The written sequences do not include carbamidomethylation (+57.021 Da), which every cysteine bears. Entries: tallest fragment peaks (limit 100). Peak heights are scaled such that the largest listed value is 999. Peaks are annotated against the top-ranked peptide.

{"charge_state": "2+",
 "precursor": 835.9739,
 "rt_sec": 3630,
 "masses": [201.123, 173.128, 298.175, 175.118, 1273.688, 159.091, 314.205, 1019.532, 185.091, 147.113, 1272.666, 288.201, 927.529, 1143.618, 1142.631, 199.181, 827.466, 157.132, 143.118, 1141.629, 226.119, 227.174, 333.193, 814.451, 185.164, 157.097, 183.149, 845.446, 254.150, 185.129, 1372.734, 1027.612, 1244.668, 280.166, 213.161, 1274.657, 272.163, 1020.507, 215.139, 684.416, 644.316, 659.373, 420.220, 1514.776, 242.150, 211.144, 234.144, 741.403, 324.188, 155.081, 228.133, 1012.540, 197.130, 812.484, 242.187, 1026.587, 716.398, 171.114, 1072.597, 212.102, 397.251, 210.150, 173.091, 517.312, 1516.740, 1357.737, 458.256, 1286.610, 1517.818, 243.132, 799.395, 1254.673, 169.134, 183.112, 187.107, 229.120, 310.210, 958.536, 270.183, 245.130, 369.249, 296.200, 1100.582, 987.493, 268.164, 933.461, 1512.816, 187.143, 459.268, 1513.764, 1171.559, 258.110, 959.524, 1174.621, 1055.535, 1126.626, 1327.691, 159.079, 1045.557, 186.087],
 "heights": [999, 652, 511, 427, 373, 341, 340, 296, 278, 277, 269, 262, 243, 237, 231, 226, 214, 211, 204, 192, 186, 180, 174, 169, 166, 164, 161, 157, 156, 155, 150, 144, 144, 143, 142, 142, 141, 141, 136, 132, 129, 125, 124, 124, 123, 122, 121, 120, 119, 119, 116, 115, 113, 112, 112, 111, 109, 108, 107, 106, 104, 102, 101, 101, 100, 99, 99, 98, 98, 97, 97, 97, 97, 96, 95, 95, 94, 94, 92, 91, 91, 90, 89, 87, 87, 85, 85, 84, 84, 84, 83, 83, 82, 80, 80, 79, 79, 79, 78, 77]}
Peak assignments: 147.113 y1, 333.193 y2, 517.312 y4, 716.398 y6, 845.446 y7, 958.536 y8, 1072.597 y9, 1143.618 y10, 1244.668 y11, 1357.737 y12, 201.123 b2, 314.205 b3, 1026.587 b10, 1055.535 y9-NH3, 183.112 b2-H2O, 296.200 b3-H2O, 173.128 a2, 827.466 precursor-NH3++, 159.091 W immonium
Likeliest peptide: TVILTANLEAQALWK [0.99]
Mods: none
Calculated mass: 1669.9403 Da
Precursor error: -4.2 ppm
Explained intensity: 28%
Source protein: Galectin-3-binding protein (LGALS3BP, Q08380)
Protein positions: 173-187
Taxon: Homo sapiens
Cleavage: one end was not made by the enzyme

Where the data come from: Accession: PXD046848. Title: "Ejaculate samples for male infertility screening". The sample under study is from Homo sapiens. Sample conditions: material: whole ejaculate; clinical group: healthy normozoospermic fertile. Protease for the digest: trypsin. Source instrument: Q Exactive HF.